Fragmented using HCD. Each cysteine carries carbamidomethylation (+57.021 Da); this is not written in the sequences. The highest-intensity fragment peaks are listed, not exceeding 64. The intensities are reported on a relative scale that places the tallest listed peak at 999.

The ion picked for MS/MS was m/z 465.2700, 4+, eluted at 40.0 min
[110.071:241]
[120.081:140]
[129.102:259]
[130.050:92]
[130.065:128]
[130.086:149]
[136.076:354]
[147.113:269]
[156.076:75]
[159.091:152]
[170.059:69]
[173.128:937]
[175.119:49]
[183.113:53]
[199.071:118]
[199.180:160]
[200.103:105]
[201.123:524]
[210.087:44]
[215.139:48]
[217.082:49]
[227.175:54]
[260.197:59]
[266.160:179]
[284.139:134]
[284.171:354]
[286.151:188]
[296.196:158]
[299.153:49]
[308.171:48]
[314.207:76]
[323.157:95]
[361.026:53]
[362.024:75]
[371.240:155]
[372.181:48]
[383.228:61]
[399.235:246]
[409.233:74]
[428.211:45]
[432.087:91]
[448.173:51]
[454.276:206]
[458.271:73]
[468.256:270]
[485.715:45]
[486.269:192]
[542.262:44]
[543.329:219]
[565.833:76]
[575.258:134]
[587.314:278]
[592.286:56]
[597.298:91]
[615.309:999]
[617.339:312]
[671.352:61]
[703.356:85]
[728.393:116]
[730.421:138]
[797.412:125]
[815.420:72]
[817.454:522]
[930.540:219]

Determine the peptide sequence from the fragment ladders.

The precursor ion (m/z 465.2700, charge 4+) has a neutral mass of 1857.051 Da.

y-ion ladder, read starting at the C-terminus, from H2O plus a proton (19.018):
y1 147.113: +128.095 = K
y2 284.171: +137.058 = H
y4 454.276: +170.105 = a gap, perhaps A + V, or G + L/I
y5 617.339: +163.063 = Y
y6 730.421: +113.082 = L/I
y7 817.454: +87.033 = S
y8 930.540: +113.086 = L/I
Step from the last y ion to MH+: 927.52 = a stretch of undetermined residues

Start at 1.007 (a proton) and follow the b series from the N-terminus:
b2 286.151: +285.144 = a gap, perhaps E + R, or V + W
b3 399.235: +113.084 = L/I
b4 486.269: +87.034 = S
b5 615.309: +129.040 = E
b6 728.393: +113.084 = L/I
b7 815.420: +87.027 = S

Joining the ladders at b 815.420 and y 930.540: 113.11 = L/I

From these steps alone: [285.144]LSELSLLSLY[170.105]HK. Mass does not tell L from I, so L stands for either.

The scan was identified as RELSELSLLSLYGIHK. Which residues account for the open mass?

- RE: calculated 285.144, observed 285.144
- GI: calculated 170.106, observed 170.105
Peptide mass: 1857.036 Da (calculated).

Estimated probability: 90%
Explained peaks: 615.31: b5, 173.13: int LS-CO, 201.12: int LS, 817.45: y7, 136.08: imm Y, 284.17: y2, 617.34: y5, 587.31: a5, 468.26: b4-H2O, 147.11: y1, 129.10: y1-H2O, 399.24: b3, 110.07: imm H, 930.54: y8, 454.28: y4, 486.27: b4, 286.15: b2, 266.16: y2-H2O, 199.18: int LL-CO, 296.20: int LSL-H2O, 371.24: a3, 130.09: y1-NH3, 730.42: y6, 797.41: b7-H2O, 199.07: int SE-H2O, 728.39: b6, 597.30: b5-H2O, 314.21: int LSL, 565.83: y10(2+), 409.23: y7(2+), 458.27: y12(3+), 815.42: b7, 227.18: int LL, 183.11: int LS-H2O, 217.08: int SE, 299.15: b5-H2O(2+), 308.17: int GIH